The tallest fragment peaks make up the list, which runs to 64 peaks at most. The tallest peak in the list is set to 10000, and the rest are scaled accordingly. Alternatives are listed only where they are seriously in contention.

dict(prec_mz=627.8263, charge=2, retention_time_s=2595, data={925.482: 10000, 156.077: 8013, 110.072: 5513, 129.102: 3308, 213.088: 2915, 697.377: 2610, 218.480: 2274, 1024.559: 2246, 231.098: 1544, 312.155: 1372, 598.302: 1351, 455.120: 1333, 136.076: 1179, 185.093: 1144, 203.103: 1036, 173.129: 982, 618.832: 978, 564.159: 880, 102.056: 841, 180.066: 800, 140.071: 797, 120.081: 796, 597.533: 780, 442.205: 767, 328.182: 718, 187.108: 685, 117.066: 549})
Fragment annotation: {"156.08": "y1 +H", "442.21": "y4 +QTG", "598.30": "y5 +R", "697.38": "y6 +V", "925.48": "y8 +DL", "1024.56": "y9 +V", "231.10": "b2 +ET", "213.09": "b2-H2O", "312.16": "b3-H2O", "102.06": "a1", "203.10": "a2", "110.07": "Imm-H"}
Sequence: ETVDLVRQTGH (high, 99%)
Mods: none | Calculated monoisotopic mass: 1253.6364 Da | Mass error: +1.3 ppm | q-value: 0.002 | Source protein: Bombesin receptor-activated protein C6orf89 (C6orf89, Q6UWU4) | Organism: Homo sapiens | Measured neutral mass: 1253.638 Da | Residues the ladder does not order: E1-T2, D4-L5, Q8-G10

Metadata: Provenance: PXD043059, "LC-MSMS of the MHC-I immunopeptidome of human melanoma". Taxonomy: Homo sapiens. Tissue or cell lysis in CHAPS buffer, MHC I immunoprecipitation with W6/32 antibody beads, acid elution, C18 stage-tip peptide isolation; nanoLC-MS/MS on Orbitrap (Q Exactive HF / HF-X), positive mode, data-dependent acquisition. Sample conditions: extract: MHC class I immunoprecipitated peptides. Enzyme field: none; sample not digested.